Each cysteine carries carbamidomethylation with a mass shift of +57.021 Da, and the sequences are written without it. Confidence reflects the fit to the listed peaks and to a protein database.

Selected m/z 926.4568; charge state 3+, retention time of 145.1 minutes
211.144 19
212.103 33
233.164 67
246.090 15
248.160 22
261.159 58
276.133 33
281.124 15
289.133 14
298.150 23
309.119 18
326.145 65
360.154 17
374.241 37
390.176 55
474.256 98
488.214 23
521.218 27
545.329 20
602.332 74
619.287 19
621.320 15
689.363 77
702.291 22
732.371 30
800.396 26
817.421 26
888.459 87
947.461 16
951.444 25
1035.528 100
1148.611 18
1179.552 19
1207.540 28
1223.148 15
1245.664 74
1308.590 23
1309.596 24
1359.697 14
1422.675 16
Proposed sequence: FIIDGWSQMEPNNPLFAQSPMLNK
Chance of being right: 0.99
Modified residues: none; Calculated monoisotopic mass: 2776.3353 Da; Error: +4.8 ppm; Explained intensity: 60%; Cleavages seen: 13 of 23; Organism: Sparus aurata; Observed mass: 2776.349 Da; Residues whose order the peaks leave open: F1-I2, D4-W6, S7-Q8, M9-E10, P11-N12, P20-K24
Peak assignments: y9 (1035.528); y8 (888.459); y6 (689.363); y11 (1245.664); y5 (602.332); a2 (233.164); internal PNN (326.145); b2 (261.159); b3 (374.241); internal PN (212.103); b6 (732.371); b10 (1207.540); y7 (817.421); y7-NH3 (800.396); internal PL (211.144); y10 (1148.611); b8 (947.461); y12 (1359.697)
Probably mixed in: FQNMIPFDQMTIEDLNDTFPETK [z=3] - y2 (248.160); b2 (276.133); b3 (390.176); y4 (474.256); b4 (521.218); y5 (621.320); y8 (951.444); y10 (1179.552); y11 (1308.590)

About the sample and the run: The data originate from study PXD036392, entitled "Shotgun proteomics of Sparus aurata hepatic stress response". This sample is of Sparus aurata origin. Sample conditions: material: liver; trial: hypoxia; time: 48 h. The peptides come from proteins digested with trypsin. Which instrument? Q Exactive.